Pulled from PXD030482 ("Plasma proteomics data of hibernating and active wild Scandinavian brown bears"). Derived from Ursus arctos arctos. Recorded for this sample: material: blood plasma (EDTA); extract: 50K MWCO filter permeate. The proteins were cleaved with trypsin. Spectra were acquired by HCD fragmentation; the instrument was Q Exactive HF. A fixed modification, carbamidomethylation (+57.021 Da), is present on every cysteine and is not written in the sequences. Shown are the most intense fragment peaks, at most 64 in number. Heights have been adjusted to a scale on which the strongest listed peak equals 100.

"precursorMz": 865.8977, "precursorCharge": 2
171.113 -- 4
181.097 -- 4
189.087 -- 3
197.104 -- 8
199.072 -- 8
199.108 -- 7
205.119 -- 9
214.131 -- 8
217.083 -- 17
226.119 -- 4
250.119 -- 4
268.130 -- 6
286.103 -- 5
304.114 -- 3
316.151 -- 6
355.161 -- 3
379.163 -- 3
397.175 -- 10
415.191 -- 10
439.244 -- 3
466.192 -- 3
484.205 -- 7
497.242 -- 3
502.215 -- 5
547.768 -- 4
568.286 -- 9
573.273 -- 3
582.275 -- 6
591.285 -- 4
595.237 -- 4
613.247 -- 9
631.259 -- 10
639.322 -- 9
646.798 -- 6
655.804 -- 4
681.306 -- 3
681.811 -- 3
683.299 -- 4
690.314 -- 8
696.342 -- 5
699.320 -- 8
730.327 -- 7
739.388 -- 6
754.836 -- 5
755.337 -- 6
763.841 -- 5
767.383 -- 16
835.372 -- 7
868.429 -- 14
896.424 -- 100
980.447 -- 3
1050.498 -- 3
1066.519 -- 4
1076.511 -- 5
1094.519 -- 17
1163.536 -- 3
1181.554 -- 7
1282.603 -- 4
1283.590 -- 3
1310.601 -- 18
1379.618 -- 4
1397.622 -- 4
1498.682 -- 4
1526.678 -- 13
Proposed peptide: GRPQEAGAEPTSESEVS
Match confidence: 0.99
Formula: C69H111N21O31
Calculated mass: 1729.7755 Da
Explained intensity: 83%
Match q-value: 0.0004
Observed mass: 1729.781 Da
Order not shown by the fragments: G1-R2, P3-Q4, V16-S17
Peak identities:
ion	m/z
y2	205.119
y8	835.372
b2	214.131
b4	439.244
b5	568.286
b6	639.322
b7	696.342
b8	767.383
b9	896.424
b10²⁺	497.242
b11	1094.519
b11²⁺	547.768
b12	1181.554
b12²⁺	591.285
b13	1310.601
b13²⁺	655.804
b14	1397.622
b14²⁺	699.320
b15	1526.678
b15²⁺	763.841
y3-H2O	316.151
b2-NH3	197.104
b11-H2O	1076.511
b12-H2O	1163.536
b12-H2O²⁺	582.275
b13-H2O²⁺	646.798
b14-H2O	1379.618
b14-H2O²⁺	690.314
b15-H2O²⁺	754.836
a8	739.388
a9	868.429
a13	1282.603
a15	1498.682
int(PT-CO)	171.113
int(PT-H2O)	181.097
int(TS)	189.087
int(SE-H2O)	199.072
int(PT)	199.108
int(SE)	217.083
int(PQ)	226.119
int(SES-H2O)	286.103
int(SES)	304.114
int(PQE)	355.161
int(PTSES)	502.215
int(PTSESE)	631.259
b15-H2O²⁺ isotope	755.337